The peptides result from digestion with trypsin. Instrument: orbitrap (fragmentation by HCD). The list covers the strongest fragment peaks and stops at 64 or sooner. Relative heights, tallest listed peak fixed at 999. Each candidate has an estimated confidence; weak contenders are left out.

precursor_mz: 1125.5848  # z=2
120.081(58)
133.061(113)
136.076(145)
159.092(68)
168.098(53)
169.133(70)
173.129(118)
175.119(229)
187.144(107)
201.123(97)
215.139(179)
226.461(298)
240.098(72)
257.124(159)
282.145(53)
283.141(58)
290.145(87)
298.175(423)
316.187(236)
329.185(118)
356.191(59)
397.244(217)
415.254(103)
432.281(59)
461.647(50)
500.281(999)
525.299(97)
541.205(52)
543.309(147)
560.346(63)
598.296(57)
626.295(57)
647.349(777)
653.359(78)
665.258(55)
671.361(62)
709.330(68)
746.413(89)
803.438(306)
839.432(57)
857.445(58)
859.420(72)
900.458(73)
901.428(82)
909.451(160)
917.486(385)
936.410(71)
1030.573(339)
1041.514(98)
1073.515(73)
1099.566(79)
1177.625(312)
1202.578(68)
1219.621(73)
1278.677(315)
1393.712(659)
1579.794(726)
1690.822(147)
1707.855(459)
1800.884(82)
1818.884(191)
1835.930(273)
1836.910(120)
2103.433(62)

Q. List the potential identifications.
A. TLTVQQWDTFLNGVFPLDR
Est. probability: 0.99
Next best: nothing close

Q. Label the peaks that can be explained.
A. {"120.081": "imm(F)", "159.092": "imm(W)", "173.129": "internal TV-CO", "175.119": "y1", "187.144": "a2", "201.123": "internal TV", "215.139": "b2", "257.124": "internal QQ", "290.145": "y2", "298.175": "b3-H2O", "316.187": "b3", "356.191": "internal VQQ", "397.244": "b4-H2O", "415.254": "b4", "500.281": "y4", "525.299": "b5-H2O", "543.309": "b5", "647.349": "y5", "653.359": "b6-H2O", "671.361": "b6", "746.413": "y6", "803.438": "y7", "839.432": "b7-H2O", "857.445": "b7", "900.458": "y8-NH3", "909.451": "y15-H2O(2+)", "917.486": "y8", "1030.573": "y9", "1073.515": "b9", "1177.625": "y10", "1202.578": "b10-H2O", "1278.677": "y11", "1393.712": "y12", "1579.794": "y13", "1690.822": "y14-NH3", "1707.855": "y14", "1818.884": "y15-NH3", "1835.930": "y15"}

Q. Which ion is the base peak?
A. m/z 500.281 is labelled y4, which refers to the last 4 residues (PLDR), charge 1+.